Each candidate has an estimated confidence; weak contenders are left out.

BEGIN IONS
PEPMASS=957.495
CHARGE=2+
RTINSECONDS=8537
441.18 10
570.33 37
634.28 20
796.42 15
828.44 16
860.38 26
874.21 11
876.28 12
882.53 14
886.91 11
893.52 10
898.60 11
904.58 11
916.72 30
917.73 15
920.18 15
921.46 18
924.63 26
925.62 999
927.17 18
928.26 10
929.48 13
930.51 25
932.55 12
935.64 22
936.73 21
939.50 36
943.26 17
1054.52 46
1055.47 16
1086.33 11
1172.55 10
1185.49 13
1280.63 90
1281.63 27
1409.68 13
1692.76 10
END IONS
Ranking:
#1 (tmt)-GAM(ox)EPEPEVLLQEAR (prob. 0.90)
Formula: C79[13C]4H137N20[15N]O28S
Share of listed intensity explained: 14%
Protein's organism: Mus musculus
Measured neutral mass: 1912.975 Da
Order not shown by the fragments: G1-E4, P5-E6, P7-V9, L10-R15
Annotation: y11+ 1280.63, y9+ 1054.52, y11+ M+1 1281.63, b6+ 860.38, b4+ 634.28, y9+ M+1 1055.47, b9+ 1185.49

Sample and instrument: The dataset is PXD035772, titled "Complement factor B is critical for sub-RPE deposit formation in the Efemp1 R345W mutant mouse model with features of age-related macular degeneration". Sample organism: Mus musculus. The proteins had been digested by trypsin. Tandem mass spectra were obtained on Orbitrap Fusion Lumos by means of CID fragmentation. Fragment m/z values are accurate only to about 0.5.